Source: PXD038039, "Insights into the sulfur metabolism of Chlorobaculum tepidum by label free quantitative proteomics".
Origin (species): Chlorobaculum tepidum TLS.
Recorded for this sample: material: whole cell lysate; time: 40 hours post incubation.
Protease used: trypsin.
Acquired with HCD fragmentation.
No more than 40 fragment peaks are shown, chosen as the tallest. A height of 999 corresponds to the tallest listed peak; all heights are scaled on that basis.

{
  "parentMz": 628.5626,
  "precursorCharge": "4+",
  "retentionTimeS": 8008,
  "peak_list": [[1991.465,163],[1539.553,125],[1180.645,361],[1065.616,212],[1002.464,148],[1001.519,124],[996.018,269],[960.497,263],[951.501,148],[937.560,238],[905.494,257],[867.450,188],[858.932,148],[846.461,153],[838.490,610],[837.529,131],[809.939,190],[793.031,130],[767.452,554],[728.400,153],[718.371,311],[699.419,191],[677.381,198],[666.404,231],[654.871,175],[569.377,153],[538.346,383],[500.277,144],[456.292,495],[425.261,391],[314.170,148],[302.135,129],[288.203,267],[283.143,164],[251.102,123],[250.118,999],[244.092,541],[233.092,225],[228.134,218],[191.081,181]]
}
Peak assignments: 228.134 [int(QV)]; 244.092 [int(DQ)]; 250.118 [a2]; 288.203 [y2]; 302.135 [int(SVD)]; 425.261 [y3]; 538.346 [y4]; 654.871 [y11++]; 666.404 [y5]; 728.400 [y12++]; 767.452 [y6]; 809.939 [y13++]; 838.490 [y7]; 858.932 [y14-NH3++]; 867.450 [y14++]; 937.560 [y8]; 951.501 [y16-H2O++]; 960.497 [y16++]; 996.018 [y17++]; 1065.616 [y9]; 1180.645 [y10]
Match: NYDQASVDYFKDQVATQIHIR, almost certain
Modifications: none
Theoretical neutral mass: 2510.2190 Da
Precursor mass error: +0.9 ppm
Bond coverage: 15 of 20
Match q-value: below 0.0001
Order not shown by the fragments: N1-Q4, S6-V7, I20-R21